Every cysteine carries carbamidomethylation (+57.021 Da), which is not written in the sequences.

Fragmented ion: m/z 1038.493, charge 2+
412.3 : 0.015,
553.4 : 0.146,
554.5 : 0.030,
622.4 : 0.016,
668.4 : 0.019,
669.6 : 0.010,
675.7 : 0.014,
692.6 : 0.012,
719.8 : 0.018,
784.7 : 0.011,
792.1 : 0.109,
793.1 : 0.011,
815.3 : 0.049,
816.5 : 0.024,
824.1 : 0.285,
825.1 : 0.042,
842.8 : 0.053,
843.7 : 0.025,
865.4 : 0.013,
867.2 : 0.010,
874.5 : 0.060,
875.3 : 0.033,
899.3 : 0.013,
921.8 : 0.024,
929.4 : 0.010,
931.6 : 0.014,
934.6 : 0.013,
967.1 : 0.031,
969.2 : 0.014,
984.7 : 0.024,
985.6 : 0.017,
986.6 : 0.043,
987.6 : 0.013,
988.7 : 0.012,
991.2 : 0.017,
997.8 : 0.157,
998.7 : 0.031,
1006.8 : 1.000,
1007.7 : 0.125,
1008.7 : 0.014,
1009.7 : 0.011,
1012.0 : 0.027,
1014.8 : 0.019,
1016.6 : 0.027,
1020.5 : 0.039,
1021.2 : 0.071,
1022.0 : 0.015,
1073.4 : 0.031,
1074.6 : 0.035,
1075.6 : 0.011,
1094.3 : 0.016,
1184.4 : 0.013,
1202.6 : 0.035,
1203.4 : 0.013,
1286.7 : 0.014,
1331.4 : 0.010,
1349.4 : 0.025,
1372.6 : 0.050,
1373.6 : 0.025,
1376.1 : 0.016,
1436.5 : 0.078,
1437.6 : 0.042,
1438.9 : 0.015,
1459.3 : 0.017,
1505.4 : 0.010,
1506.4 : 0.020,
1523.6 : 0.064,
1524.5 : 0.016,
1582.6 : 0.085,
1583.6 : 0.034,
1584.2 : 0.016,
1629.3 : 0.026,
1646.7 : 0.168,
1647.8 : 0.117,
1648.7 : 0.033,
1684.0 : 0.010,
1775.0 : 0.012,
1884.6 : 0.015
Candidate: GSALTPISM[Oxidation]ESGNFDSKYR - confident, 99%
Molecular formula: C88H138N24O32S; From protein: Phosphotransferase (Tb10.70.5800, Q38C41); Residues: 260-278; Taxon: Trypanosoma brucei
What each peak is:
824.1	y14^2
1646.7	y14
553.4	y4
1647.8	y14 isotope
1582.6	a16
1436.5	y12
1523.6	b15
815.3	y6
986.6	y8
1437.6	y12 isotope
1202.6	y10
1073.4	y9
554.5	y4 isotope
1349.4	y11
816.5	y6 isotope
1524.5	b15 isotope
987.6	y8 isotope
1203.4	y10 isotope

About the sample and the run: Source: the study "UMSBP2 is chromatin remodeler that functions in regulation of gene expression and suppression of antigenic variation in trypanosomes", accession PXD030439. Sample organism: Trypanosoma brucei. The study examines whether the Trypanosoma brucei zinc-finger protein UMSBP2 acts as a chromatin remodeler. Proteins binding UMSBP2 were captured from cell lysate on an affinity column carrying UMSBP2, eluted with high salt, separated by SDS-PAGE, and gel bands were identified by LC-MS/MS. Experimental condition: material: cell lysate; treatment: affinity pull-down with TbUMSBP2 bait; extract: high-salt eluate, SDS-PAGE gel band, tryptic digest. Digestion of the proteins employed trypsin. For these measurements the instrument was LTQ Orbitrap and fragmentation was done by CID. Fragment tolerance: 0.5 m/z.